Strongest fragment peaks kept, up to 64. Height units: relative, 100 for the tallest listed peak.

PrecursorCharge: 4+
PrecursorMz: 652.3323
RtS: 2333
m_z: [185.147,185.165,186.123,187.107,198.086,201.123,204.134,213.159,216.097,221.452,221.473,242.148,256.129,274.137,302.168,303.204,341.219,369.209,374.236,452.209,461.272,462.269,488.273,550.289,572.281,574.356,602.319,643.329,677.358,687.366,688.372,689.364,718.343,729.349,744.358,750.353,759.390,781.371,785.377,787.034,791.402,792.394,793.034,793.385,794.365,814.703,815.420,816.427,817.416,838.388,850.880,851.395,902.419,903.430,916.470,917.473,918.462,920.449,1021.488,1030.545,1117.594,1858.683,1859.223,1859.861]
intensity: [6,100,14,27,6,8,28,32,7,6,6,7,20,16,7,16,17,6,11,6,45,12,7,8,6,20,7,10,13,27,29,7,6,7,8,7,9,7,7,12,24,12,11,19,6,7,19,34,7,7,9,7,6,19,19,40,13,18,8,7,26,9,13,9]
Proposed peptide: VIQSADSKTKENVNATENCISAVGK
Conf.: 0.90
Mods: none
Calculated monoisotopic mass: 2605.3017 Da
Bond coverage: 11 of 24
From protein: Importin-5 (IPO5, O00410)
Observed mass: 2605.300 Da
Order not shown by the fragments: V1-I2, S4-A15, G24-K25
Interpreted peaks: {"y2": 204.134, "y3": 303.204, "y4": 374.236, "y5": 461.272, "y6": 574.356, "y7": 677.358, "y8": 791.402, "y9": 920.449, "y10": 1021.488, "b2": 213.159, "b3": 341.219, "y2-18": 186.123, "y2-17": 187.107, "y9-17": 903.430, "y9-17^2+": 452.209, "a2": 185.165, "int QS-18": 198.086, "int IS": 201.123, "int QS": 216.097, "int IQ": 242.148}

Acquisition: Species of origin: Homo sapiens. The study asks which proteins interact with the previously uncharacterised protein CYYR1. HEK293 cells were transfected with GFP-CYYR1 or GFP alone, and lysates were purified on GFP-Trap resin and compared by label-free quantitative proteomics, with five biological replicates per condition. Sample details: strain: HEK293; material: cell lysate; extract: GFP-Trap affinity pull-down. Enzymatic digestion was performed using trypsin. The peptide ions were fragmented by HCD; the mass spectrometer was Q Exactive HF-X.